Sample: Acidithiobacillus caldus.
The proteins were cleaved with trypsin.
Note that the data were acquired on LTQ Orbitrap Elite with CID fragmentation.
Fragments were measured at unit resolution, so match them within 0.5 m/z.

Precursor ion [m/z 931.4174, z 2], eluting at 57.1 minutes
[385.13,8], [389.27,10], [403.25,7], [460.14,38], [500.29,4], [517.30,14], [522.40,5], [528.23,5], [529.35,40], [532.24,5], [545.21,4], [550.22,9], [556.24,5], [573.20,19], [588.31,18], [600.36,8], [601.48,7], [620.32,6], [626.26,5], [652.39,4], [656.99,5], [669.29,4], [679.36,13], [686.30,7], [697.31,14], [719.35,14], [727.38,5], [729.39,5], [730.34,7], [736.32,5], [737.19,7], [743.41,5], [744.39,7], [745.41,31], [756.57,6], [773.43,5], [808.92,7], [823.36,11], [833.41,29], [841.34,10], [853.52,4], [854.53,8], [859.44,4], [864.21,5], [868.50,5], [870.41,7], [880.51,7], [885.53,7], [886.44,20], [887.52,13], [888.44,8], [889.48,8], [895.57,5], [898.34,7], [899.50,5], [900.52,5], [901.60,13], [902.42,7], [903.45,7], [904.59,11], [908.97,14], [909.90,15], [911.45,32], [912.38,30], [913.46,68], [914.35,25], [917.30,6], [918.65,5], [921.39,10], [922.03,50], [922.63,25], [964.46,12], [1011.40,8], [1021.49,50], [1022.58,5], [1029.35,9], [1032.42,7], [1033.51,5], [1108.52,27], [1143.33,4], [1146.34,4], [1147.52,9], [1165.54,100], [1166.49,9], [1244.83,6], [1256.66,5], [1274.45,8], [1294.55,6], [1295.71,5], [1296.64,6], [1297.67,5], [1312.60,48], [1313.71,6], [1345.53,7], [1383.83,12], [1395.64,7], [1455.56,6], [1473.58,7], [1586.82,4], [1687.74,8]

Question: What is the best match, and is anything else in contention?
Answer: FSDEAFGSGMNMAQLTR
P(correct): 99%

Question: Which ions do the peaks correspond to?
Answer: y3+ 389.27, y4+ 517.30, y5+ 588.31, y6+ 719.35, y7+ 833.41, y8+ 964.46, y9+ 1021.49, y10+ 1108.52, y11+ 1165.54, y12+ 1312.60, y13+ 1383.83, b5+ 550.22, b6+ 697.31, b8+ 841.34, b9+ 898.34, b10+ 1029.35, b11+ 1143.33, b12+ 1274.45, b13+ 1345.53, b14+ 1473.58, b16+ 1687.74, y4-NH3+ 500.29, y11-H2O+ 1147.52, y12-H2O+ 1294.55, b5-H2O+ 532.24, b6-H2O+ 679.36, b7-H2O+ 736.32, b8-H2O+ 823.36, b10-H2O+ 1011.40, b14-H2O+ 1455.56, a6+ 669.29, prec-H2O++ 922.03, y9+ iso1 1022.58, y11+ iso1 1166.49, y12-H2O+ iso1 1295.71, y12+ iso1 1313.71

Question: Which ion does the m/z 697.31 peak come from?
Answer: The ion at m/z 697.31 is b6+, corresponding to the first 6 residues (FSDEAF), charge 1+.